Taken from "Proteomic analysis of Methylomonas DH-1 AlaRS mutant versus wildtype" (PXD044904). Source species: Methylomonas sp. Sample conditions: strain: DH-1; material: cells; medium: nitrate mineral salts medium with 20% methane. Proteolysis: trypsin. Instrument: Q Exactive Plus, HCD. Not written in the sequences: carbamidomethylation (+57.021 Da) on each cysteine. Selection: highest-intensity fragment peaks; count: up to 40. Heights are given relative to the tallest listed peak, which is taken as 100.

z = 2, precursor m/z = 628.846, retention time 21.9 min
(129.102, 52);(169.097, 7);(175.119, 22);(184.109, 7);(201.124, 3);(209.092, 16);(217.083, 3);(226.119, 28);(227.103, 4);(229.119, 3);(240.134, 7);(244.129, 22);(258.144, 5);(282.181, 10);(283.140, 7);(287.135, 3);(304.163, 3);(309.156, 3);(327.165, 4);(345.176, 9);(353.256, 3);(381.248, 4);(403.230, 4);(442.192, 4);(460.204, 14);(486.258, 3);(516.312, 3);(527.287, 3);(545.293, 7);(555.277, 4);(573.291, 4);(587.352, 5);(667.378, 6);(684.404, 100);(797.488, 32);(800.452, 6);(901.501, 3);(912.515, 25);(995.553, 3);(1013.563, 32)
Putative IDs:
#1 DKTDIPAIVER 0.65
#2 DKTDIPALVER 0.35
Leucine and isoleucine cannot be told apart here.
Measured neutral mass: 1255.677 Da
Peak assignments under the best match:
m/z 684.40: y(6)+
m/z 1013.56: y(9)+
m/z 797.49: y(7)+
m/z 226.12: b(2)-H2O+
m/z 912.52: y(8)+
m/z 244.13: b(2)+
m/z 175.12: y(1)+
m/z 460.20: b(4)+
m/z 282.18: internal IPA
m/z 345.18: b(3)+
m/z 169.10: internal PA
m/z 545.29: a(5)+
m/z 667.38: y(6)-NH3+
m/z 587.35: y(5)+
m/z 573.29: b(5)+
m/z 327.17: b(3)-H2O+
m/z 403.23: y(3)+
m/z 227.10: b(2)-NH3+
m/z 381.25: internal PAIV
m/z 442.19: b(4)-H2O+
m/z 555.28: b(5)-H2O+
m/z 995.55: y(9)-H2O+
m/z 516.31: y(4)+
m/z 229.12: internal DI
m/z 287.14: y(2)-NH3+
m/z 304.16: y(2)+
m/z 217.08: internal TD
m/z 201.12: internal DI-CO